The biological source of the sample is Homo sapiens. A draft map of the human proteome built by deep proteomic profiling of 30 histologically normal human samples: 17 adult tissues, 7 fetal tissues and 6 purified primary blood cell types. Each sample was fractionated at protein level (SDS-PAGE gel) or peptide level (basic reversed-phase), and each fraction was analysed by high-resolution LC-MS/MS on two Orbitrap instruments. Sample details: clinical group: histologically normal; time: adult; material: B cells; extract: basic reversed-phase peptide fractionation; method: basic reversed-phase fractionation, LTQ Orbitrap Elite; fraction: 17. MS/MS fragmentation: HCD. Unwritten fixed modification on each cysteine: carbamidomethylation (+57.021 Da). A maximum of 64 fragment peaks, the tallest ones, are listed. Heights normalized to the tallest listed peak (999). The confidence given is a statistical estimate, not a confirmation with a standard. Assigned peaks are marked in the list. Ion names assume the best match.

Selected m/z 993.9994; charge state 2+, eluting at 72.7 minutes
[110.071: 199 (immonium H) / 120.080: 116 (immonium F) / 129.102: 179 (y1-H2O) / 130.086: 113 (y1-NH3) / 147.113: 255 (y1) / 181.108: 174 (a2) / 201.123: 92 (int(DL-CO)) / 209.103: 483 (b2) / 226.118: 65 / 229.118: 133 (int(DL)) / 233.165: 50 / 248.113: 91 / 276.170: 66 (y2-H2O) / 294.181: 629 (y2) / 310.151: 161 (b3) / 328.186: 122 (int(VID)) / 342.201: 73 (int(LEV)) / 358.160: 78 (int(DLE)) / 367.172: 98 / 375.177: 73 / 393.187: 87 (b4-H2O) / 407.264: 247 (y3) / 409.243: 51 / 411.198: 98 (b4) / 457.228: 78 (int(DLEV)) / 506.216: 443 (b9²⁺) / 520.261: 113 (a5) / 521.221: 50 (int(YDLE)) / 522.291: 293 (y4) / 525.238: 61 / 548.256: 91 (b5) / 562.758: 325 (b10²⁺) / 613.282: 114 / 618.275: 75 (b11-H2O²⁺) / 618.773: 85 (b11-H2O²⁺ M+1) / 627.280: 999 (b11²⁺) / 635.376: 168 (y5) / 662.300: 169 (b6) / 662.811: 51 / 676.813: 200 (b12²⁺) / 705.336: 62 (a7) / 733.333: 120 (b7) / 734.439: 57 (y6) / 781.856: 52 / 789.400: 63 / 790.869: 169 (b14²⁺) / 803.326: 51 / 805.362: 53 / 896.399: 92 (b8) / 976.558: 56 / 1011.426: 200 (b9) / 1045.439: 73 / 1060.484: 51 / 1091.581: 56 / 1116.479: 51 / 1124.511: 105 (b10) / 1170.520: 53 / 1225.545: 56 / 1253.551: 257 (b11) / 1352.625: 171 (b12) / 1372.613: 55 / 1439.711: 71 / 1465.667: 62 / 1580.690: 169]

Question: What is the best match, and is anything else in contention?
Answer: HATTHNAYDLEVIDIFK
Probability: 99%

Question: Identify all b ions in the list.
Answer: b2, b3, b4, b5, b6, b7, b8, b9, b10, b11, b12 and b14.